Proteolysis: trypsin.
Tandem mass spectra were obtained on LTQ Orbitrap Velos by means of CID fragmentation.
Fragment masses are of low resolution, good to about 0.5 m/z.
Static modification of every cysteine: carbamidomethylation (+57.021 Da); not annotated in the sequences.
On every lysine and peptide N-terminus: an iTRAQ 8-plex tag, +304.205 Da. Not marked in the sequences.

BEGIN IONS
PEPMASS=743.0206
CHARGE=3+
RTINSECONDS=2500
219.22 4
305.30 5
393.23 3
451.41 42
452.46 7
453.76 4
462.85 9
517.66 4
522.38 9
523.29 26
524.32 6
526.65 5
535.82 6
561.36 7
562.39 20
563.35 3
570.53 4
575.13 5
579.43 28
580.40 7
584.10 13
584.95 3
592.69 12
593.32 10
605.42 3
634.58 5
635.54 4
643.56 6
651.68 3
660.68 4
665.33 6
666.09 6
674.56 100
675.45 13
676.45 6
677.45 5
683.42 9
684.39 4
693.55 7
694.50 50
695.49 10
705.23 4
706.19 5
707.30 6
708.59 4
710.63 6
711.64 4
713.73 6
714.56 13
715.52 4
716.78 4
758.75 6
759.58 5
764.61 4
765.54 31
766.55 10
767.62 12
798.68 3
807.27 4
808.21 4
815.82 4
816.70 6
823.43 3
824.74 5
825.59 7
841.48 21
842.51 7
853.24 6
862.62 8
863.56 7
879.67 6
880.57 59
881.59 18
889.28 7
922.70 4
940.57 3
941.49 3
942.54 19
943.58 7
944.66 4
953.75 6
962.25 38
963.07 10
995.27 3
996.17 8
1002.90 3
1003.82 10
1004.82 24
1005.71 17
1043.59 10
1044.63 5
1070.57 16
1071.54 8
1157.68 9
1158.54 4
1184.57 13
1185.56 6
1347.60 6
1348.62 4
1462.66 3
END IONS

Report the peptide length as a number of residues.
It contains 13 residues.

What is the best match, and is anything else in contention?
W(diox)CGTTQNYDADQK
Probability: 0.90

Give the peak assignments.
451.41 = y1 +K, 579.43 = y2 +Q, 694.50 = y3 +D, 765.54 = y4 +A, 880.57 = y5 +D, 1043.59 = y6 +Y, 522.38 = y6++, 1157.68 = y7 +N, 643.56 = y8++ +Q, 523.29 = b1 +W(diox), 683.42 = b2 +C, 841.48 = b4 +GT, 942.54 = b5 +T, 1070.57 = b6 +Q, 535.82 = b6++, 1184.57 = b7 +N, 592.69 = b7++, 1347.60 = b8 +Y, 674.56 = b8++, 1462.66 = b9 +D, 767.62 = b10++ +A, 562.39 = y2-NH3, 862.62 = y5-H2O, 823.43 = b4-H2O, 584.10 = b7-H2O++, 452.46 = y1 isotope, 524.32 = b1 isotope, 563.35 = y2-NH3 isotope, 580.40 = y2 isotope, 684.39 = b2 isotope, 695.49 = y3 isotope, 766.55 = y4 isotope, 842.51 = b4 isotope, 881.59 = y5 isotope, 943.58 = b5 isotope, 1044.63 = y6 isotope, 1071.54 = b6 isotope, 1158.54 = y7 isotope, 1185.56 = b7 isotope, 1348.62 = b8 isotope

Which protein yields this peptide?
Fibronectin (Fn1, P04937, Rattus norvegicus), residues 445 to 457.

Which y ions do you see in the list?
y1, y2, y3, y4, y5, y6, y7 and y8.

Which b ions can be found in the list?
b1, b2, b4, b5, b6, b7, b8, b9 and b10.

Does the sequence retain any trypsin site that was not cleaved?
Count: 0.